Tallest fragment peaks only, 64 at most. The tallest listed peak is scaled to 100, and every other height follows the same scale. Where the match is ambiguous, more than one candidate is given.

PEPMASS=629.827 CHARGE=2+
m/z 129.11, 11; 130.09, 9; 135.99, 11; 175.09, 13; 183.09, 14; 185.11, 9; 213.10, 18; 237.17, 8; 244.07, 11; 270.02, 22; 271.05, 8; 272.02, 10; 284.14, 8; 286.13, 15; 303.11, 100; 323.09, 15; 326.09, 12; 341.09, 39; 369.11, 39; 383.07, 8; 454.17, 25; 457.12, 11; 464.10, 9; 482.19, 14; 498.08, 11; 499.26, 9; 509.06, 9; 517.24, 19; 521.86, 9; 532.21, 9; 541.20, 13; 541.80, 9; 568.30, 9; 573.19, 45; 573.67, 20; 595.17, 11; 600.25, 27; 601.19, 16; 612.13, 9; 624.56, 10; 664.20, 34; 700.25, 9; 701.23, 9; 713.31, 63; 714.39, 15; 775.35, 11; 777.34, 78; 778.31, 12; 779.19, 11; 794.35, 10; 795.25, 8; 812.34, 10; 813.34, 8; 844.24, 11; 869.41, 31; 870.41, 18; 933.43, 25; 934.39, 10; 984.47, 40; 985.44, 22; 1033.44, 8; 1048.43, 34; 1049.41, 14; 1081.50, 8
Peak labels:
303.11,y2
777.34,y6
573.19,y10^2
664.20,y5
1048.43,y9
454.17,a5
933.43,y8
517.24,y4
286.13,y2-NH3
183.09,a2
482.19,b5
1049.41,y9 M+1
175.09,y1
778.31,y6 M+1
326.09,b3
934.39,y8 M+1
464.10,b5-H2O
383.07,b4
Plausible peptides:
* LPDGVIM(ox)VDQR | very high
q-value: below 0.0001; Organism: Trichodesmium erythraeum; Measured neutral mass: 1257.639 Da; Residues whose order the peaks leave open: V8-D9

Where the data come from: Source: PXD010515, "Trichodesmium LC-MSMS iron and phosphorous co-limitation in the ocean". The specimen is from Trichodesmium erythraeum IMS101. Sample details: strain: IMS101. Enzyme used for proteolysis: trypsin. The data come from Orbitrap Fusion. The fragment scans are low resolution (about ±0.5 m/z).